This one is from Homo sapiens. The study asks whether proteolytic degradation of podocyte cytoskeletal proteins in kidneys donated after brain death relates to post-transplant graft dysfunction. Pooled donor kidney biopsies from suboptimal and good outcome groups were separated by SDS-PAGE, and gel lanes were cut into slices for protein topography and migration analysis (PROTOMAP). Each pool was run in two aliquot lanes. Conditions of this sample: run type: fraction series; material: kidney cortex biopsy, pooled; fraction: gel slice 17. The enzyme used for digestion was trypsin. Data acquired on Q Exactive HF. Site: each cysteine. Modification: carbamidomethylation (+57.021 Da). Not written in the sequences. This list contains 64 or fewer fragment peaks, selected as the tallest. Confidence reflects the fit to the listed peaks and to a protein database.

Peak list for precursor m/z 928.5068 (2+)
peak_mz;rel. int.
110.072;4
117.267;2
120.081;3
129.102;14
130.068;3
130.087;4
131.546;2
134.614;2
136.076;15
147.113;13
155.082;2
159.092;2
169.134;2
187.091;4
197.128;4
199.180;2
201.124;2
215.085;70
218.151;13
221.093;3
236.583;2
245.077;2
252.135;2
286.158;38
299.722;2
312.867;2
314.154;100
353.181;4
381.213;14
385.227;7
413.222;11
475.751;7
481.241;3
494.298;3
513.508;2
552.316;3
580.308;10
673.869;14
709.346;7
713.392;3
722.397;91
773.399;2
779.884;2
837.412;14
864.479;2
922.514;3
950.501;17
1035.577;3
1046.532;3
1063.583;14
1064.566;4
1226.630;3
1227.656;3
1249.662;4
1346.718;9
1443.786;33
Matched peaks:
m/z 129.102: y1-H2O
m/z 130.068: a1
m/z 130.087: y1-NH3
m/z 136.076: immonium Y
m/z 147.113: y1
m/z 155.082: internal PG
m/z 169.134: internal VP-CO
m/z 187.091: a2
m/z 197.128: internal VP
m/z 201.124: y2-NH3
m/z 215.085: b2
m/z 218.151: y2
m/z 252.135: internal PPG
m/z 286.158: a3
m/z 314.154: b3
m/z 353.181: internal PPGT
m/z 381.213: y3
m/z 385.227: a4
m/z 413.222: b4
m/z 481.241: internal PPGTQ
m/z 494.298: y4
m/z 580.308: internal PPGTQV
m/z 673.869: y12++
m/z 713.392: y13-H2O++
m/z 722.397: y13++
m/z 864.479: y7
m/z 1443.786: y13
Likeliest peptide: [+26.0157]-MGVVPPGTQVEQLLYAK
Match probability: 85%
Other candidates: another sequence or form [15%]
PTMs: an acetaldehyde adduct on the N-terminus; Theoretical neutral mass: 1854.9914 Da; Explained intensity: 79%; Cleavages seen: 9 of 16; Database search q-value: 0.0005; Source protein: Sideroflexin-2 (SFXN2, Q96NB2); Protein positions: 55-71; Protein's organism: Homo sapiens; Residues whose order the peaks leave open: M1-G2, P6-V10, E11-L13